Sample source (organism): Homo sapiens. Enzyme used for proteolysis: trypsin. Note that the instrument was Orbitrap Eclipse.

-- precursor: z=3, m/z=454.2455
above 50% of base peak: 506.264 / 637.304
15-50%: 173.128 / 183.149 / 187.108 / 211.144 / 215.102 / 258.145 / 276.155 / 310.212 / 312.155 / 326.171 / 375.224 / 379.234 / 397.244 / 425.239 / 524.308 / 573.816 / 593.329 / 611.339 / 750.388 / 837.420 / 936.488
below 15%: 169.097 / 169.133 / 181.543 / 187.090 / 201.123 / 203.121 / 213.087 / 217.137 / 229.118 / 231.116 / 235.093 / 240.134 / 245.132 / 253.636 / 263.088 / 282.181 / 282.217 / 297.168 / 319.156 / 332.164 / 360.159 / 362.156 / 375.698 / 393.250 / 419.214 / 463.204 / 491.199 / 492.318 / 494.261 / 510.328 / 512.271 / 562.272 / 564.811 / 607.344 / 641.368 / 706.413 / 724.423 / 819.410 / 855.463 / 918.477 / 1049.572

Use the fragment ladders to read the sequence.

The precursor at m/z 454.2455, charge 3+, has a neutral mass of 1359.715 Da.

Starting from water plus a proton (19.018), the y series reads from the C-terminus:
y2 276.155: +257.137 = possibly E + K, or R + T (order not shown)
y3 375.224: +99.069 = V
y4 506.264: +131.040 = M
y5 637.304: +131.040 = M
y6 750.388: +113.084 = L/I
y7 837.420: +87.032 = S
y8 936.488: +99.068 = V
y9 1049.572: +113.084 = L/I
From the last y ion to the whole peptide (MH+): 311.15 = a stretch that the mass alone does not identify

b ions in order from the N-terminus, measured from a proton (1.007):
b2 215.102: +214.095 = possibly D + V (order not shown)
b3 312.155: +97.053 = P
b4 425.239: +113.084 = L/I
b5 524.308: +99.069 = V
b6 611.339: +87.031 = S
b7 724.423: +113.084 = L/I
b8 855.463: +131.040 = M

Combined: [214.095 Da]PLVSLMMV[257.137 Da]. These steps give only the mass of each gap. Any L could be I.

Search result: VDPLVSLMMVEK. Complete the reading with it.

214.095 = VD (calculated 214.095)
257.137 = EK (calculated 257.138)
Whole peptide: calculated 1359.714 Da, measured 1359.715.

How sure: 99%
Annotated peaks:
y(2)	276.155
y(3)	375.224
y(4)	506.264
y(4)^2+	253.636
y(5)	637.304
y(5)^2+	319.156
y(6)	750.388
y(6)^2+	375.698
y(7)	837.420
y(7)^2+	419.214
y(8)	936.488
y(9)	1049.572
y(10)^2+	573.816
b(2)	215.102
b(3)	312.155
b(4)	425.239
b(5)	524.308
b(6)	611.339
b(7)	724.423
b(8)	855.463
y(2)-18	258.145
y(7)-18	819.410
y(8)-18	918.477
y(10)-18^2+	564.811
b(6)-18	593.329
b(7)-18	706.413
a(2)	187.108
a(4)	397.244
internal-SL-28	173.128
internal-PL-28	183.149
internal-SL	201.123
internal-MV-28	203.121
internal-PL	211.144
internal-DP	213.087
internal-LM-28	217.137
internal-VE	229.118
internal-MV	231.116
internal-MM-28	235.093
internal-LM	245.132
internal-MM	263.088
internal-PLV	310.212
internal-DPL	326.171
internal-SLM	332.164
internal-MVE	360.159
internal-MMV	362.156
internal-SLMM	463.204
internal-MMVE	491.199
internal-PLVSL	510.328
internal-PLVSLM	641.368